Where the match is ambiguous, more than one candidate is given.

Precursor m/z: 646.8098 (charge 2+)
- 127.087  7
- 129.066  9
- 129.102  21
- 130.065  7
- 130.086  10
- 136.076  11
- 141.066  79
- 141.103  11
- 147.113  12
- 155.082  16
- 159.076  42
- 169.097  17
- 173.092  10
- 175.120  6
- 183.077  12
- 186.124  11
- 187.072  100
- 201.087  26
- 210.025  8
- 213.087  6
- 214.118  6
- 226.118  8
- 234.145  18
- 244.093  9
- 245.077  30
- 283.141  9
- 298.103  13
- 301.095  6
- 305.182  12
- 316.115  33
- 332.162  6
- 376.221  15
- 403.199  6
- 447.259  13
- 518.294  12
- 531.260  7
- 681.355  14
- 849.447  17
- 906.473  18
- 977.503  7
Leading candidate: ADEAGPAYAAAASK (confidence 0.99)
PTMs: none
Chemical formula: C55H85N15O21
Error: +0.5 ppm
Observed mass: 1291.605 Da
Cleavage: one end was not made by the enzyme
Peak assignments: 127.087 [int(GP-CO)] | 129.066 [int(AG)] | 129.102 [y1-H2O] | 130.086 [y1-NH3] | 136.076 [imm Y] | 141.103 [int(PA-CO)] | 147.113 [y1] | 155.082 [int(GP)] | 159.076 [a2] | 169.097 [int(PA)] | 173.092 [int(EA-CO)] | 183.077 [int(EA-H2O)] | 187.072 [b2] | 201.087 [int(EA)] | 214.118 [int(AAA)] | 226.118 [int(AGP)] | 234.145 [y2] | 245.077 [int(DE)] | 298.103 [b3-H2O] | 305.182 [y3] | 316.115 [b3] | 332.162 [int(PAY)] | 376.221 [y4] | 403.199 [int(PAYA)] | 447.259 [y5] | 518.294 [y6] | 681.355 [y7] | 849.447 [y9] | 906.473 [y10] | 977.503 [y11]

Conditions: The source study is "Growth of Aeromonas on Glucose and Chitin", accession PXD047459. The study's record names Aeromonas bestiarum and Aeromonas rivuli. Two Aeromonas strains found in drinking water distribution systems were grown in biological triplicate shake flasks on M9 minimal medium with either glucose or amorphous chitin as the sole carbon (and, for chitin, nitrogen) source. Cell pellets and culture supernatants (secretome) were harvested at the growth plateau and analysed by label-free quantitative shotgun proteomics. The aim was to find the enzymes, transporters and pathways used to degrade and use chitin. The sample: strain: DSM 13956; material: culture supernatant (secretome); medium: M9 minimal medium with amorphous chitin 0.5 g/L. Protein cleavage by trypsin. Fragment spectra were generated by HCD and measured on Q Exactive HF.